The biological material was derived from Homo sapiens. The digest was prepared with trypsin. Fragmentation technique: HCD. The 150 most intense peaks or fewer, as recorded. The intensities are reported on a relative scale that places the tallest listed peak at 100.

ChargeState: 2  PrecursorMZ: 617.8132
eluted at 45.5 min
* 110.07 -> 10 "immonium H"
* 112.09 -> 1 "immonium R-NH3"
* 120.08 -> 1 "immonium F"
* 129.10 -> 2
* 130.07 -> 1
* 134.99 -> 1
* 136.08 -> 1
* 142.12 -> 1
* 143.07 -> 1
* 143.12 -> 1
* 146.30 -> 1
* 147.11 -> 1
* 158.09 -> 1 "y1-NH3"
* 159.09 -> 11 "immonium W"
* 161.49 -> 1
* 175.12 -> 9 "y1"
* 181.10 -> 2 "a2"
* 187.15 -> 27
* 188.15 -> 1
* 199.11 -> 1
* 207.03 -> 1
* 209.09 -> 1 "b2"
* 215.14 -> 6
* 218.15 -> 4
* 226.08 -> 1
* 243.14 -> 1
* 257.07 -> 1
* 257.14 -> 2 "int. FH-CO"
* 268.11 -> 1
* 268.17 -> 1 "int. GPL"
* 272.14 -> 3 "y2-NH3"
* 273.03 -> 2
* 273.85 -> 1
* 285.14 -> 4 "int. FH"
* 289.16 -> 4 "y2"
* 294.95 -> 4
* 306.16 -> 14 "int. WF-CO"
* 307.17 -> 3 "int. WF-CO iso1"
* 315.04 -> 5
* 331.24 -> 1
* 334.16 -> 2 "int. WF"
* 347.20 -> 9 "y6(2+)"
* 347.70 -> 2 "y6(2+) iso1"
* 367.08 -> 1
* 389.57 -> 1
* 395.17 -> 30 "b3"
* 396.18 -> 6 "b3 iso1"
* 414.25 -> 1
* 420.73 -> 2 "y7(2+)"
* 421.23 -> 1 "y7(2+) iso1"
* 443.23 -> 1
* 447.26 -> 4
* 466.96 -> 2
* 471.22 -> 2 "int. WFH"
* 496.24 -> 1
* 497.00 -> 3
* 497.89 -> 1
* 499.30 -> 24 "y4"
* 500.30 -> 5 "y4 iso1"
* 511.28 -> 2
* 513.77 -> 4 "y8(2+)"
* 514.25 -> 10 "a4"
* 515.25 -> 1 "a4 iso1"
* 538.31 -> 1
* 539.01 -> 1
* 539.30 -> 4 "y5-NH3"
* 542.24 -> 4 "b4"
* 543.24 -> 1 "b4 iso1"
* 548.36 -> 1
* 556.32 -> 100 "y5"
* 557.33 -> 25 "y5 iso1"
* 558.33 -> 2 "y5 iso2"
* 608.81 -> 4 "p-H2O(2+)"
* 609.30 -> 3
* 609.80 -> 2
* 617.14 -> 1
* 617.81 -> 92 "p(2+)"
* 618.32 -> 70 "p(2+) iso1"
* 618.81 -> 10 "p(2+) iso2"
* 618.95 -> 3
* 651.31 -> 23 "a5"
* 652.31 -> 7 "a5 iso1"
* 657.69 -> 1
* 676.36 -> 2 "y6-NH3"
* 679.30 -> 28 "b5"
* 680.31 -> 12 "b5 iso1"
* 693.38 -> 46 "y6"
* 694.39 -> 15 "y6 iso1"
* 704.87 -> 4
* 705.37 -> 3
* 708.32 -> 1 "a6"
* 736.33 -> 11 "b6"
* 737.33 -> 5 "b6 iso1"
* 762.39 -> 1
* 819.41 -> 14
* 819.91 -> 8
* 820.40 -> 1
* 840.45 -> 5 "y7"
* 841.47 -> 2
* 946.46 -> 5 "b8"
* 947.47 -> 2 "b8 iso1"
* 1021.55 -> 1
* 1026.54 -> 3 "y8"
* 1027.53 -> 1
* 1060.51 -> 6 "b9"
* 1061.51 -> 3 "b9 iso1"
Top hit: (-17.03)-QPWFHGPLNR
Estimated probability: 0.99
Molecular formula: C59H79N17O13 | Calculated monoisotopic mass: 1233.6043 Da | Mass error: +6.1 ppm | Intensity explained: 83% | Organism: Homo sapiens | Observed mass: 1233.612 Da | Stretches of unproven order: Q1-P2, P7-L8